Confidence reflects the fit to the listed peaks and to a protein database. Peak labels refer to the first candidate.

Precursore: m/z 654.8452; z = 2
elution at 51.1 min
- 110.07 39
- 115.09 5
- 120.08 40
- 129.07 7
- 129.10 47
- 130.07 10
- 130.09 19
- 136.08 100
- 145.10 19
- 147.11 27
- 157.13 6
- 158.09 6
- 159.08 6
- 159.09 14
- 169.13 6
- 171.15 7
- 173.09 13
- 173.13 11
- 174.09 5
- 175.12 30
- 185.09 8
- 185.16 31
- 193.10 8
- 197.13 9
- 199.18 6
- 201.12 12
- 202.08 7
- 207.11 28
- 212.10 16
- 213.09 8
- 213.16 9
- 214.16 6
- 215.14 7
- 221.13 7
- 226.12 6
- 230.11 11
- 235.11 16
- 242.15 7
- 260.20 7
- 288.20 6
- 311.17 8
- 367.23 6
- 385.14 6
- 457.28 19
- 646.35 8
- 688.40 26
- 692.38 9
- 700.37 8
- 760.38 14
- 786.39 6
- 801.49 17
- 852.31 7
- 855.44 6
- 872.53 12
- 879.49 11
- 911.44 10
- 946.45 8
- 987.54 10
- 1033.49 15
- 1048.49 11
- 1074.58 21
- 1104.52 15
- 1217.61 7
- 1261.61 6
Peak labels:
175.12  y1
288.20  y2
688.40  y6
801.49  y7
872.53  y8
987.54  y9
1074.58  y10
235.11  b2
158.09  y1-NH3
207.11  a2
136.08  Y immonium
Ranked matches:
1. YASN[Deamidated]AISEALIR | 99%
Modifications: deamidation on N4 | Formula: C57H93N15O20 | Error: +2.8 ppm | Intensity explained: 30% | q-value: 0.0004 | Protein match: Aspartyl aminopeptidase (DNPEP, G1T3E6) | Order not fixed by the main ion series: Y1-A2, S7-L10

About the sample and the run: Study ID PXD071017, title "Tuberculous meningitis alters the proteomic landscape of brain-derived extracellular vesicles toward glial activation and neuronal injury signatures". Sample origin: Oryctolagus cuniculus. Sample details: material: brain-derived extracellular vesicles. Peptides were generated by digestion with trypsin. Which instrument? Orbitrap Exploris 240.